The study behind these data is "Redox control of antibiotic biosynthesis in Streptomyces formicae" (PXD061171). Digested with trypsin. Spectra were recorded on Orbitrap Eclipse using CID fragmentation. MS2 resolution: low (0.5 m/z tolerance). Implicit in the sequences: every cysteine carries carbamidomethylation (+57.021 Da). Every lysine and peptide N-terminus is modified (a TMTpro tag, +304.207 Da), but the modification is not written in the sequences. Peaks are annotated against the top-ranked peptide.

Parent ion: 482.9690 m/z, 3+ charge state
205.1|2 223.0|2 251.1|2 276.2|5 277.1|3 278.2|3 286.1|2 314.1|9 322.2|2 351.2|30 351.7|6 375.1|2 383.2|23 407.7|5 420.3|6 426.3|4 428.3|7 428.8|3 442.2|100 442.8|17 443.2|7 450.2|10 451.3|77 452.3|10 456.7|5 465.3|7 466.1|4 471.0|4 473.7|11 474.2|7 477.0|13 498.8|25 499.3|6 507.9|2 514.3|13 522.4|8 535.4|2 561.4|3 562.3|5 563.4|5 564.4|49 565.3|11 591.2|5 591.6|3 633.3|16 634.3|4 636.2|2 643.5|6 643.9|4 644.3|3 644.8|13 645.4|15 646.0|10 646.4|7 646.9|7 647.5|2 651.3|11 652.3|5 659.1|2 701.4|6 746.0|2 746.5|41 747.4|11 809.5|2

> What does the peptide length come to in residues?
8 amino acid residues.

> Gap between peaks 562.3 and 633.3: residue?
The interval measures 71.0 and matches alanine (A), residue mass 71.0.

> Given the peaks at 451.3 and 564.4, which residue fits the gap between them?
With a residue mass of 113.1, leucine or isoleucine (L/I) matches the gap of 113.1.

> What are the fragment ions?
y1 +K 451.3 | y2 +I 564.4 | y3 +H 701.4 | y3++ 351.2 | y7++ 514.3 | b1 +D 420.3 | b3 +AA 562.3 | b4 +A 633.3 | b5 +L 746.5 | b6++ +H 442.2 | b7++ +I 498.8 | precursor-H2O+++ 477.0 | y1 M+1 452.3 | y2 M+1 565.3 | b4 M+1 634.3 | b5 M+1 747.4

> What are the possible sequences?
DAAALHIK (very high)

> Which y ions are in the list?
y1, y2, y3 and y7.

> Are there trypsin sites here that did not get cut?
None.

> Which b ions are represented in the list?
b1, b3, b4, b5, b6 and b7.

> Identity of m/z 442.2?
m/z 442.2 is b6++: the first 6 residues (DAAALH), charge 2+.